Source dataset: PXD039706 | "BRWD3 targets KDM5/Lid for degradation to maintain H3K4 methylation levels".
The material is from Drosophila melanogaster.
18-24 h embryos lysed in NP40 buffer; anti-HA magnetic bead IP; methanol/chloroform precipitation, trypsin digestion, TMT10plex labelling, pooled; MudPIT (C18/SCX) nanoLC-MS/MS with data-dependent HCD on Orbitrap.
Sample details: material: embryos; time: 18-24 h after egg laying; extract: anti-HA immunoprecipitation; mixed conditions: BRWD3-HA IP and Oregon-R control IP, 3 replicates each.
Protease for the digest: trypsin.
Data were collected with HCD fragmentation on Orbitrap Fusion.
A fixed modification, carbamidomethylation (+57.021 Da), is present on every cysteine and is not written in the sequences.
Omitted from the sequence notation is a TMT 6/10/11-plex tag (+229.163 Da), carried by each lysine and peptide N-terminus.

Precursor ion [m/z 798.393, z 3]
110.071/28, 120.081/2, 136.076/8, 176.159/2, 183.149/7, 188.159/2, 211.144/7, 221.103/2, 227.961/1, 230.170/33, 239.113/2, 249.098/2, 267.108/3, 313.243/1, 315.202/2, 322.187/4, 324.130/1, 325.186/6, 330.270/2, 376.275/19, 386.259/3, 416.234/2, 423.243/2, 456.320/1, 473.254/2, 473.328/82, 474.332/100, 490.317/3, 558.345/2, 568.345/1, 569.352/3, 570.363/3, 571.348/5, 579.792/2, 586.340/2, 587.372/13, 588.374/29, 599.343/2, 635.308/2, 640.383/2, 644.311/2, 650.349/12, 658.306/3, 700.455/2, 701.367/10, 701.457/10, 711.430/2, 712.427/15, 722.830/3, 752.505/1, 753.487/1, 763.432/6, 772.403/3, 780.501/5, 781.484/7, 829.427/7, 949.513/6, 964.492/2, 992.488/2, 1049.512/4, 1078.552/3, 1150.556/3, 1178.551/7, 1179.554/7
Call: GEGIDAGYGEHEWICNK - 99%
Modifications: only the fixed ones
Calculated mass: 2392.1523 Da
Share of listed intensity explained: 34%
Cleavages seen: 15 of 16
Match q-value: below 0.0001
Observed mass: 2392.157 Da
Order not fixed by the main ion series: G1-E2
Ions assigned: 376.275 y(1) | 490.317 y(2) | 650.349 y(3) | 763.432 y(4) | 949.513 y(5) | 1078.552 y(6) | 416.234 b(2) | 473.254 b(3) | 586.340 b(4) | 701.367 b(5) | 772.403 b(6) | 829.427 b(7) | 992.488 b(8) | 1049.512 b(9) | 1178.551 b(10) | 658.306 b(11)^2 | 722.830 b(12)^2 | 558.345 a(4) | 964.492 a(8) | 1150.556 a(10) | 324.130 int. GEH | 110.071 imm H | 136.076 imm Y | 230.170 cleaved tag | 1179.554 b(10) 13C